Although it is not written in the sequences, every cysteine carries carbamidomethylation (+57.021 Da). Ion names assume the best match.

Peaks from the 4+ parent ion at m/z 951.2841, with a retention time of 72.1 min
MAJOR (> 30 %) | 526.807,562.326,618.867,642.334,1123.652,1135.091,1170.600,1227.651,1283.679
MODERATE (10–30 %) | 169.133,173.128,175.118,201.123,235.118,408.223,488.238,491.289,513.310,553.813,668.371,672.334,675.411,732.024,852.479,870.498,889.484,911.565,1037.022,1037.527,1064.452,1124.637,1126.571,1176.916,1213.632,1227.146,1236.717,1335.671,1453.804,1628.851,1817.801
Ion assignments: 173.128 = a2 | 201.123 = b2 | 235.118 = internal PH | 408.223 = y3 | 491.289 = b10++ | 526.807 = b11++ | 553.813 = b12-NH3++ | 562.326 = b12++ | 618.867 = b13++ | 642.334 = y5 | 675.411 = b14++ | 852.479 = y7 | 1037.022 = y18++ | 1037.527 = y18++ 13C | 1123.652 = b12 | 1126.571 = y20-NH3++ | 1135.091 = y20++ | 1170.600 = y21++ | 1227.146 = y22++ | 1227.651 = y22++ 13C | 1236.717 = b13 | 1283.679 = y23++
Ranked matches:
1) TVALKGPVTNAAILLAPVSMLSSDFRPSLPLPHFNK, probability 0.90
Formula: C175H285N45O47S; Matched intensity: 74%; Bonds covered: 12 of 35; Protein's organism: Homo sapiens; Measured neutral mass: 3801.107 Da; Residues the ladder does not order: T1-V2, A3-N10, P17-V18, S19-L29, P30-L31, P32-H33, F34-K36

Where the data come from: Taxonomy: Homo sapiens. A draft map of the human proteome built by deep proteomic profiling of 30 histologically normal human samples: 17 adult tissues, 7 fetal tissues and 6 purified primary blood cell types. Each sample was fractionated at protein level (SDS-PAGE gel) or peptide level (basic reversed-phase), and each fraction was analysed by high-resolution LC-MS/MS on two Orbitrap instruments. The sample: clinical group: histologically normal; time: fetal; material: testis; extract: basic reversed-phase peptide fractionation; method: basic reversed-phase fractionation, LTQ Orbitrap Elite; fraction: 04. Proteins were proteolysed with trypsin. Fragmentation was done with HCD.